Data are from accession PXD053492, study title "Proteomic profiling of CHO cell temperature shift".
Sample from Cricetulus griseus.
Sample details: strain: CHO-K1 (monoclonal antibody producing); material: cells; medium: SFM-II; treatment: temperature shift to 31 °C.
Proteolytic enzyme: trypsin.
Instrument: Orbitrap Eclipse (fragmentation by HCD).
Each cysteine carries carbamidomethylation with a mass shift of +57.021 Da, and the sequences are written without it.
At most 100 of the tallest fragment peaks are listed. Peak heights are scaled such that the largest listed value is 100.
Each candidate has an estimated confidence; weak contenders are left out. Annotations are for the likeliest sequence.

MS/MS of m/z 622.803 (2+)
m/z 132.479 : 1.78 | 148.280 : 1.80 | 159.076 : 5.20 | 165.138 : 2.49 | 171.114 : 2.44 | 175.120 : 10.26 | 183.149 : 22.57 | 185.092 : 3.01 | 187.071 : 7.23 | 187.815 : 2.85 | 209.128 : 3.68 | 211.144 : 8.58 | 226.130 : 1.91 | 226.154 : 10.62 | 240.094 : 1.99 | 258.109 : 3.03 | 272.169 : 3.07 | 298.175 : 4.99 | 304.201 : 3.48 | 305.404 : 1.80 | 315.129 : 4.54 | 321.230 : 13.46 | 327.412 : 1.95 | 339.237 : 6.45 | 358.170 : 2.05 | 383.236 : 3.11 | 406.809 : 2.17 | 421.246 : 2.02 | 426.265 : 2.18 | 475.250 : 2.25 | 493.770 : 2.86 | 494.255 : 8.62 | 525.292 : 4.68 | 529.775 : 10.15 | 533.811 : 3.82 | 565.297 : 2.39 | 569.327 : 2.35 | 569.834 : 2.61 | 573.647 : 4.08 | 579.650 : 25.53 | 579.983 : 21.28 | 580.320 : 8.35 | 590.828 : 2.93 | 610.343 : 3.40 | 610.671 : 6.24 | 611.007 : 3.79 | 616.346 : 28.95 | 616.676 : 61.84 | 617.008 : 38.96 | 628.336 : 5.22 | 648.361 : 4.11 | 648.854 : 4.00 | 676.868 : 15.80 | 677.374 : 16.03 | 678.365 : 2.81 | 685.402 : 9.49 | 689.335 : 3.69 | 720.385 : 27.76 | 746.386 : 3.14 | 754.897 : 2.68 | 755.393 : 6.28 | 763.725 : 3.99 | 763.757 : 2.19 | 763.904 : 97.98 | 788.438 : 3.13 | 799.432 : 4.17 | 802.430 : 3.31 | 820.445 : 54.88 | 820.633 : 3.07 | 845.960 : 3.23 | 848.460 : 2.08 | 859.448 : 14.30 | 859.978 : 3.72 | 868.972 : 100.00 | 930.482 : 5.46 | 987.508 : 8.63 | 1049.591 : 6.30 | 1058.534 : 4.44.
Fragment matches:
175.12,y1
272.17,y2
689.34,y5
802.43,y6
859.45,y7
930.48,y8
987.51,y9
494.26,y9^2
1058.53,y10
529.78,y10^2
565.30,y11^2
187.07,b2
258.11,b3
315.13,b4
383.24,y3-NH3
240.09,b3-H2O
159.08,a2
Matches:
1. DAAGAGLECKPR (prob. 90%)
Mods: only the fixed ones; Backbone bonds with an ion: 9 of 11; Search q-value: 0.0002; Neutral mass: 1243.591 Da; Stretches of unproven order: E8-K10